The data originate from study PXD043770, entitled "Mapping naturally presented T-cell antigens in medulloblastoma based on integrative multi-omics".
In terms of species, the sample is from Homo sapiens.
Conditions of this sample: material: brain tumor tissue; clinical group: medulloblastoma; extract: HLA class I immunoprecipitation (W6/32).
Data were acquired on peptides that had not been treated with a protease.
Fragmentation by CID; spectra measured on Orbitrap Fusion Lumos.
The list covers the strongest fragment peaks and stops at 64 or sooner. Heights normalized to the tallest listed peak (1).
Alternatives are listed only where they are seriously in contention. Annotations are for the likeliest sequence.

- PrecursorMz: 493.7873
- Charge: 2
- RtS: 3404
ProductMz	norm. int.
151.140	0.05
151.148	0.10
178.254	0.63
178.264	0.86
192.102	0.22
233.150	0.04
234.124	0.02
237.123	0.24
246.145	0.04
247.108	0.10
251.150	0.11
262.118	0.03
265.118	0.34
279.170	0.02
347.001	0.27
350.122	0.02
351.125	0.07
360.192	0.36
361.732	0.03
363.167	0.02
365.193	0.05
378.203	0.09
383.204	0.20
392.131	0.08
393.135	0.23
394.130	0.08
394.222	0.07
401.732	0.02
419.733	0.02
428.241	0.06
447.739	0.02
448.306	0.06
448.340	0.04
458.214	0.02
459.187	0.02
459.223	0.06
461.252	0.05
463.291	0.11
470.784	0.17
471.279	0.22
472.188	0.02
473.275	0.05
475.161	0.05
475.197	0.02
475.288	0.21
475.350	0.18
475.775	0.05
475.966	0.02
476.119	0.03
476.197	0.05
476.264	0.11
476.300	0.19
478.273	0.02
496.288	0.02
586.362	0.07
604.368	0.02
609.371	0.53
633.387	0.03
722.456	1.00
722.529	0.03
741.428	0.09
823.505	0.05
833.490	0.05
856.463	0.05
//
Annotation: 246.145 -> y2 | 383.204 -> y3 | 496.288 -> y4 | 609.371 -> y5 | 722.456 -> y6 | 361.732 -> y6++ | 823.505 -> y7 | 265.118 -> b2 | 378.203 -> b3 | 604.368 -> b5 | 741.428 -> b6 | 428.241 -> b7++ | 365.193 -> y3-H2O | 478.273 -> y4-H2O | 247.108 -> b2-H2O | 360.192 -> b3-H2O | 473.275 -> b4-H2O | 586.362 -> b5-H2O | 237.123 -> a2 | 251.150 -> internal LH
Top hit: YTILLHNI (almost certain)
Modified residues: none | Monoisotopic mass: 985.5597 Da | Matched intensity: 42% | Bond coverage: 7 of 7 | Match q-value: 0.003 | Organism: Homo sapiens | Observed mass: 985.560 Da | Residues the ladder does not order: none